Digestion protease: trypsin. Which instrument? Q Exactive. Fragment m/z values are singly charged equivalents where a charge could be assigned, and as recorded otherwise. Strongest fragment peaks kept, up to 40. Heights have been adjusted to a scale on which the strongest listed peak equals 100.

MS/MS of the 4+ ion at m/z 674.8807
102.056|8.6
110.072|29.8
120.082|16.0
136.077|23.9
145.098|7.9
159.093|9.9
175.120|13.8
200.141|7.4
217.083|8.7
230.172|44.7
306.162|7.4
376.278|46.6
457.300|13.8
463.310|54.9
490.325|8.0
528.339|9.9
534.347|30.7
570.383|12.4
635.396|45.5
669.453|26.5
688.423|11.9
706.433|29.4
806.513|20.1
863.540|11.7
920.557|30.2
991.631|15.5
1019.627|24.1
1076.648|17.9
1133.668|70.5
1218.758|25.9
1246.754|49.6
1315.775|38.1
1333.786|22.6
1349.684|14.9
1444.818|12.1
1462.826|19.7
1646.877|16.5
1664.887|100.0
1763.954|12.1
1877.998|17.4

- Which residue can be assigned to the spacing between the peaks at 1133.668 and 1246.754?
  Taking the difference yields 113.086, in agreement with leucine or isoleucine (L/I), residue mass 113.084.

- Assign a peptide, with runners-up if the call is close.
  [TMT6plex]-VQIVHGGVGGISESDVNLATASK[TMT6plex], high, 99%

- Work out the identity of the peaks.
  imm. E 102.056 | imm. H 110.072 | int. SE 217.083 | tag ion 230.172 | y1 376.278 | b2 457.300 | y2 463.310 | y3 534.347 | b3 570.383 | y4 635.396 | b4 669.453 | y5-H2O 688.423 | y5 706.433 | b5 806.513 | b6 863.540 | b7 920.557 | a8 991.631 | b8 1019.627 | b9 1076.648 | b10 1133.668 | a11 1218.758 | b11 1246.754 | b12-H2O 1315.775 | b12 1333.786 | b13-H2O 1444.818 | b13 1462.826 | b15-H2O 1646.877 | b15 1664.887 | b16 1763.954 | b17 1877.998

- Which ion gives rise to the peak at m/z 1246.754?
  m/z 1246.754 = b11; the first 11 residues (VQIVHGGVGGI), charge 1+.